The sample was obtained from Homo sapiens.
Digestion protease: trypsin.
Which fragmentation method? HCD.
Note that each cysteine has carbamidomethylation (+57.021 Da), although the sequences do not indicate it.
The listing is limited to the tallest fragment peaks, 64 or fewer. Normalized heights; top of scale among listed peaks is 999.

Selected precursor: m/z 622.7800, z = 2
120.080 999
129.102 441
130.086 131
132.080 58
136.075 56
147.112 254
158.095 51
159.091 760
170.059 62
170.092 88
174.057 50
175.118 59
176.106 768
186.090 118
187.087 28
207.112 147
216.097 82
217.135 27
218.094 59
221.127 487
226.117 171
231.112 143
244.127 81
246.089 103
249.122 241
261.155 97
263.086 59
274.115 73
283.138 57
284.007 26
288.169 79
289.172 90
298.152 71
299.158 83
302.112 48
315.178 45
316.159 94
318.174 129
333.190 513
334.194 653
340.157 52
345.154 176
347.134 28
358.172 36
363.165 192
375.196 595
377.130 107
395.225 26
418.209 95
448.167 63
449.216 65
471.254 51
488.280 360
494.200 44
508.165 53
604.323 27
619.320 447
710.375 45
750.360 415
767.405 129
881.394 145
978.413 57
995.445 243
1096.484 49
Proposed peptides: {"FTNMMMIGGNK selected as M+1": "90%"}
Modifications: none
Calculated monoisotopic mass: 1242.5559 Da
Protein match: Small ribosomal subunit protein uS7m (MRPS7, Q9Y2R9)
Location: 94-104
Protein's organism: Homo sapiens
Fragment assignments:
immonium F: 120.080
y4: 375.196
a2: 221.127
y6: 619.320
y1-H2O: 129.102
y7: 750.360
y5: 488.280
y1: 147.112
y9: 995.445
b2: 249.122
b3: 363.165
b3-H2O: 345.154
y8: 881.394
b2-H2O: 231.112
y1-NH3: 130.086
y3: 318.174
internal-NMM: 377.130
internal-NM: 246.089
y2: 261.155
internal-TN: 216.097
y2-NH3: 244.127
internal-MM: 263.086
internal-NM-CO: 218.094
y9-NH3: 978.413
internal-NMMM: 508.165
y5-NH3: 471.254
y10: 1096.484
b4: 494.200
y4-NH3: 358.172
internal-TNM: 347.134